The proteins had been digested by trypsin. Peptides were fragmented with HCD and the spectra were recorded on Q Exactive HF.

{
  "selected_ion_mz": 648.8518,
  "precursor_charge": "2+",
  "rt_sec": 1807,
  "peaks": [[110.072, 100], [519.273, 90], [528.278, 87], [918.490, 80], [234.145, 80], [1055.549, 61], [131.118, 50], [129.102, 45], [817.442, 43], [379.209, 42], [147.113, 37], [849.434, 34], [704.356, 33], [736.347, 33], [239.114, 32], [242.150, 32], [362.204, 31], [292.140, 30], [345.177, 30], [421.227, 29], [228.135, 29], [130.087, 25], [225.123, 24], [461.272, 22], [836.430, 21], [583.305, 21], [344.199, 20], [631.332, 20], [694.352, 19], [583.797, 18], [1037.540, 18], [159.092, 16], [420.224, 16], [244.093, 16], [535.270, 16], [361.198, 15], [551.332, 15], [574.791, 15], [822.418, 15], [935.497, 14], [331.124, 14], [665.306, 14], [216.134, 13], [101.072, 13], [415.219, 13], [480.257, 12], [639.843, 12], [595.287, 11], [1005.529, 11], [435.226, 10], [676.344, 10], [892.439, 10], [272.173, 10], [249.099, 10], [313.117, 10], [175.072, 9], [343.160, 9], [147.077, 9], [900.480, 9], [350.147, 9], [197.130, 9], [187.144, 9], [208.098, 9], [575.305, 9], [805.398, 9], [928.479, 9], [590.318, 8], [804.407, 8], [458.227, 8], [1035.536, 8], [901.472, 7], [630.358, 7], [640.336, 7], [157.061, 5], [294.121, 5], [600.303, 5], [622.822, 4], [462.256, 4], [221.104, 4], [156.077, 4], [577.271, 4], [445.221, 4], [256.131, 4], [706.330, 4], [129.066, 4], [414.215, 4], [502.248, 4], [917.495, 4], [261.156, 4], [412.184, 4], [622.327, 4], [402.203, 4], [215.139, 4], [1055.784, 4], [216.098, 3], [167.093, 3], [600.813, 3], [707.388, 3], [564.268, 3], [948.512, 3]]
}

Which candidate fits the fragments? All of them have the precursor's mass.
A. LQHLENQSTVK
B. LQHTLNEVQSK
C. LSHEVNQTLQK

B, namely LQHTLNEVQSK.

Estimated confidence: almost certain, 99%
Ions assigned: Imm-Q (101.07) | Imm-H (110.07) | y1-H2O (129.10) | y1-NH3 (130.09) | y1 (147.11) | int(TL-CO) (187.14) | int(TL-H2O) (197.13) | int(TL) (215.14) | int(QS) (216.10) | y2-H2O (216.13) | int(HT-H2O) (221.10) | b2-NH3 (225.12) | int(LN) (228.14) | y2 (234.15) | int(HT) (239.11) | b2 (242.15) | int(NE) (244.09) | int(NEV) (343.16) | y3-NH3 (345.18) | b3-H2O (361.20) | y3 (362.20) | b3 (379.21) | int(TLNE) (458.23) | y4 (461.27) | b4 (480.26) | y9-H2O++ (519.27) | y9++ (528.28) | y10-H2O++ (583.31) | y10-NH3++ (583.80) | y5 (590.32) | prec-H2O++ (639.84) | prec-NH3++ (640.34) | y6 (704.36) | b6 (707.39) | y7 (817.44) | b7 (836.43) | y8-H2O (900.48) | y8-NH3 (901.47) | y8 (918.49) | b8 (935.50) | y9-H2O (1037.54) | y9 (1055.55)